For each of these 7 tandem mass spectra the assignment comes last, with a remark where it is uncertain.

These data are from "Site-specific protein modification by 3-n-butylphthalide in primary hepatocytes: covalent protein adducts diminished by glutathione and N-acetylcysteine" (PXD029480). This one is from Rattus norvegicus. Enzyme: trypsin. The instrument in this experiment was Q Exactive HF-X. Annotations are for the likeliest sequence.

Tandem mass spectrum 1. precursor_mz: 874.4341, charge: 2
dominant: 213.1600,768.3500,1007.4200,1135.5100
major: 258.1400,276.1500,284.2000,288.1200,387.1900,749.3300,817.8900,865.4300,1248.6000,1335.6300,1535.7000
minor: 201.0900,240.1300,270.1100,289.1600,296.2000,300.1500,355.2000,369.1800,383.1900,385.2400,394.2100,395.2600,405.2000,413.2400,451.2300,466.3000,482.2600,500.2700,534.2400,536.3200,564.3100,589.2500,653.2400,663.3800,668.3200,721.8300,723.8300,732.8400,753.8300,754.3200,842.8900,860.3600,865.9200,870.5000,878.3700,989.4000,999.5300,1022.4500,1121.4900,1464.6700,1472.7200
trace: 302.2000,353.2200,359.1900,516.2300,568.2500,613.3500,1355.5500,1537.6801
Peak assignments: 276.1500 y2+, 405.2000 y3+, 534.2400 y4+, 749.3300 y6+, 878.3700 y7+, 1007.4200 y8+, 1135.5100 y9+, 568.2500 y9++, 1248.6000 y10+, 1335.6300 y11+, 668.3200 y11++, 1464.6700 y12+, 732.8400 y12++, 1535.7000 y13+, 768.3500 y13++, 817.8900 y14++, 213.1600 b2+, 284.2000 b3+, 413.2400 b4+, 500.2700 b5+, 613.3500 b6+, 870.5000 b8+, 999.5300 b9+, 1472.7200 b13+, 258.1400 y2-H2O+, 387.1900 y3-H2O+, 516.2300 y4-H2O+, 860.3600 y7-H2O+, 989.4000 y8-H2O+, 723.8300 y12-H2O++, 482.2600 b5-H2O+, 865.4300 prec-H2O++, 865.9200 prec-NH3++, 270.1100 internal AES-H2O, 288.1200 internal AES
Interpretation: LVAESLKEESQEEEK - almost certain, 99%
Precursor error: +0.7 ppm
Observed mass: 1746.854 Da

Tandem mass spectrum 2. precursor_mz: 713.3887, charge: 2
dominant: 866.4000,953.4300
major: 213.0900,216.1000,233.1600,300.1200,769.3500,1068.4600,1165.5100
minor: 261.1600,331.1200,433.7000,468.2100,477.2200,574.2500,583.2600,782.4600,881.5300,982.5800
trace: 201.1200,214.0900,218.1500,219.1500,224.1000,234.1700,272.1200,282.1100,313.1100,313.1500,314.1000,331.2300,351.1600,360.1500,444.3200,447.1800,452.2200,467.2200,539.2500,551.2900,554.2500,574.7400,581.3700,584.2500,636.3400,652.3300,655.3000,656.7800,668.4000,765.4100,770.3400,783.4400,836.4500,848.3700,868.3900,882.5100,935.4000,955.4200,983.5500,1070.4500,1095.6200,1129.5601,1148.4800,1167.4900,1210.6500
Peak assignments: 218.1500 y2+, 331.2300 y3+, 444.3200 y4+, 581.3700 y5+, 668.4000 y6+, 782.4600 y7+, 881.5300 y8+, 982.5800 y9+, 216.1000 b2+, 331.1200 b3+, 201.1200 y2-NH3+, 313.1100 b3-H2O+, 314.1000 b3-NH3+
Interpretation: NTDLTVNSHLIAK - almost certain, 99%
Precursor error: +0.4 ppm
Observed mass: 1424.763 Da

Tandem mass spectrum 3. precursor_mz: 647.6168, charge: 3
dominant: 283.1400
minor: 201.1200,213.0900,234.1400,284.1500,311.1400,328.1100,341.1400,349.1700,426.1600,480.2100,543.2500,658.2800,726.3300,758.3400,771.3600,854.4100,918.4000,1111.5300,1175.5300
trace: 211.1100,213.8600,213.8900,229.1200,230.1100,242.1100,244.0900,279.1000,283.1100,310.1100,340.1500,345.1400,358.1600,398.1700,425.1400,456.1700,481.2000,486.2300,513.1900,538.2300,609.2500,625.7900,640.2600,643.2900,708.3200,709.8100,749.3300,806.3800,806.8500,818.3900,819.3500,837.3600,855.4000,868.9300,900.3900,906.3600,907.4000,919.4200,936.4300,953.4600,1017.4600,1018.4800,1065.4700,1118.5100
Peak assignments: 349.1700 y3+, 486.2300 y4+, 543.2500 y5+, 658.2800 y6+, 771.3600 y7+, 918.4000 y8+, 1017.4600 y9+, 1118.5100 y10+, 1175.5300 y11+, 709.8100 y13++, 758.3400 y14++, 311.1400 b2+, 426.1600 b3+, 640.2600 y6-H2O+, 900.3900 y8-H2O+, 953.4600 y9-CH4SO+, 1111.5300 y11-CH4SO+, 643.2900 y12-H2O++, 749.3300 y14-H2O++, 806.8500 y15-H2O++, 906.3600 b8-H2O+, 283.1400 a2+, 398.1700 a3+, 244.0900 internal DQ, 328.1100 internal DPD, 425.1400 internal DGHD, 456.1700 internal DPDQ
Interpretation: FYDPDQGTVM[Oxidation]IDGHDSK - almost certain, 99%
Precursor error: +1.4 ppm
Observed mass: 1939.829 Da

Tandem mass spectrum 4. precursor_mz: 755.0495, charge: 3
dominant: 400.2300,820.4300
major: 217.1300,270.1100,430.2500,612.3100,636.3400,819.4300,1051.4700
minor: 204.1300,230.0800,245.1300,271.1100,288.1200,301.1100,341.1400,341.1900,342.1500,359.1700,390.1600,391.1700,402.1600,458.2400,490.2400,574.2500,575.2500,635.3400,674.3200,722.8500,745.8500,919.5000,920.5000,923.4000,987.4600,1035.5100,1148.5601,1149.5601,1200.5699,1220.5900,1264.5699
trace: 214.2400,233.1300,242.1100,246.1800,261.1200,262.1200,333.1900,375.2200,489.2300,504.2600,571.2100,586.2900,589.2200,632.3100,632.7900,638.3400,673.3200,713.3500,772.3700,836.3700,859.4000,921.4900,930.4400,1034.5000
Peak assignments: 400.2300 y3+, 612.3100 y5+, 713.3500 y6+
Interpretation: VVLSLQHTPDATSNSTPDPQR - about even, 60%
Observed mass: 2262.127 Da

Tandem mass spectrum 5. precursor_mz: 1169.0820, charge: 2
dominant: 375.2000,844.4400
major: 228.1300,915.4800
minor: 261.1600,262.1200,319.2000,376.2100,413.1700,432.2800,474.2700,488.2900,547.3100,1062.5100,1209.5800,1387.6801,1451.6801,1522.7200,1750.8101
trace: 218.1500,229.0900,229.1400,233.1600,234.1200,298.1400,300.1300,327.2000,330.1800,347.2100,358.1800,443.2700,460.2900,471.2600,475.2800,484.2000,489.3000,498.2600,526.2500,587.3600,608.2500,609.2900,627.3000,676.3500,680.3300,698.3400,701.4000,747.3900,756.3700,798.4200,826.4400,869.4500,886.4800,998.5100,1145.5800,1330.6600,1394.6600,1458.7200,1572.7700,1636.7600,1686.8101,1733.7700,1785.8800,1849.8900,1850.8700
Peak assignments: 218.1500 y2+, 319.2000 y3+, 432.2800 y4+, 547.3100 y5+, 676.3500 y6+, 747.3900 y7+, 844.4400 y8+, 915.4800 y9+, 1062.5100 y10+, 1209.5800 y11+, 1394.6600 y13+, 1451.6801 y14+, 1522.7200 y15+, 1636.7600 y16+, 1750.8101 y17+, 1849.8900 y18+, 228.1300 b2+, 375.2000 b3+, 488.2900 b4+, 587.3600 b5+, 701.4000 b6+, 886.4800 b8+, 826.4400 y8-H2O+, 998.5100 y10-CH4SO+, 1145.5800 y11-CH4SO+, 1330.6600 y13-CH4SO+, 1387.6801 y14-CH4SO+, 1458.7200 y15-CH4SO+, 1686.8101 y17-CH4SO+, 1733.7700 y17-NH3+, 1785.8800 y18-CH4SO+, 358.1800 b3-NH3+, 471.2600 b4-NH3+, 798.4200 b7-NH3+, 869.4500 b8-NH3+, 1572.7700 b15-H2O+, 347.2100 a3+, 460.2900 a4+, 261.1600 internal FL, 262.1200 internal NF, 298.1400 internal PAE, 300.1300 internal NNA, 327.2000 internal LVN, 413.1700 internal PAED, 474.2700 internal NFLV, 526.2500 internal PAEDI, 627.3000 internal PAEDIT
Interpretation: INFLVNNAGGQFM[Oxidation]APAEDITAK - almost certain, 99%
Precursor error: +1.0 ppm
Observed mass: 2336.149 Da

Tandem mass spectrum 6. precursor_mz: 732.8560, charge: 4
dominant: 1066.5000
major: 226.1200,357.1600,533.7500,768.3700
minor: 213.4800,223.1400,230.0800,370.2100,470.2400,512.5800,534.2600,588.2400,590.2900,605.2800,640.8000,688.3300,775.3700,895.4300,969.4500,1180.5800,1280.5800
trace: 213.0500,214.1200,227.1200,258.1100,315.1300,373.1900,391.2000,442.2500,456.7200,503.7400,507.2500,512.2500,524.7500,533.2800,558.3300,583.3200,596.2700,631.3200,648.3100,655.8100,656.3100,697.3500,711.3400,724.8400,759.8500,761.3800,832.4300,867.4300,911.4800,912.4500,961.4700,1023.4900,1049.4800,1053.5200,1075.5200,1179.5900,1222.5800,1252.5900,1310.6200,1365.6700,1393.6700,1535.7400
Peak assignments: 534.2600 y5+, 631.3200 y6+, 688.3300 y7+, 775.3700 y8+, 456.7200 y9++, 969.4500 y10+, 1066.5000 y11+, 533.7500 y11++, 1179.5900 y12+, 590.2900 y12++, 1310.6200 y13+, 655.8100 y13++, 1535.7400 y15+, 768.3700 y15++, 512.5800 y15+++, 230.0800 b2+, 588.2400 b5+, 895.4300 b8+, 1023.4900 b9+, 512.2500 b9++, 605.2800 b11++, 1280.5800 b12+, 640.8000 b12++, 1393.6700 b13+, 697.3500 b13++, 373.1900 y3-NH3+, 1049.4800 y11-NH3+, 524.7500 y11-H2O++, 711.3400 y14-NH3++, 759.8500 y15-NH3++, 213.0500 b2-NH3+, 503.7400 b9-NH3++, 596.2700 b11-H2O++, 867.4300 a8+, 1252.5900 a12+, 1365.6700 a13+, 226.1200 internal PQ, 258.1100 internal QE, 315.1300 internal QEG, 357.1600 internal PQM, 470.2400 internal LPQM, 656.3100 y13++ isotope
Interpretation: DNSDRPPLQEGALPQMLPGHSGPSGTNR - almost certain, 99%
Precursor error: +0.2 ppm
Observed mass: 2927.395 Da

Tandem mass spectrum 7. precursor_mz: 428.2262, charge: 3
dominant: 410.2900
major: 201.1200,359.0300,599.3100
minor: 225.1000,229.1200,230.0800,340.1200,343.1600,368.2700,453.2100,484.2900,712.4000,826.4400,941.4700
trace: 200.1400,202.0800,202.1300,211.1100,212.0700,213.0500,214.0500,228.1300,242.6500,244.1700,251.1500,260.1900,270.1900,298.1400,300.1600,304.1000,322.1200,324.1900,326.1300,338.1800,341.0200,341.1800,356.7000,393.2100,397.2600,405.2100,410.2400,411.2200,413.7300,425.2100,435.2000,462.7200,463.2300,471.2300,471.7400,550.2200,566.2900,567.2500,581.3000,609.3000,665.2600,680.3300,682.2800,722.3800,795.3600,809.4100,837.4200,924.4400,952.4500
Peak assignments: 397.2600 y3+, 484.2900 y4+, 242.6500 y4++, 599.3100 y5+, 300.1600 y5++, 712.4000 y6+, 356.7000 y6++, 826.4400 y7+, 413.7300 y7++, 941.4700 y8+, 471.2300 y8++, 229.1200 b2+, 581.3000 y5-H2O+, 809.4100 y7-NH3+, 405.2100 y7-NH3++, 924.4400 y8-NH3+, 462.7200 y8-NH3++, 211.1100 b2-H2O+, 324.1900 b3-H2O+, 201.1200 a2+, 338.1800 internal SHL, 343.1600 internal LDN, 453.2100 internal LDSH
Interpretation: EVLDNLDSHLK - almost certain, 99%
Precursor error: +0.2 ppm
Observed mass: 1281.657 Da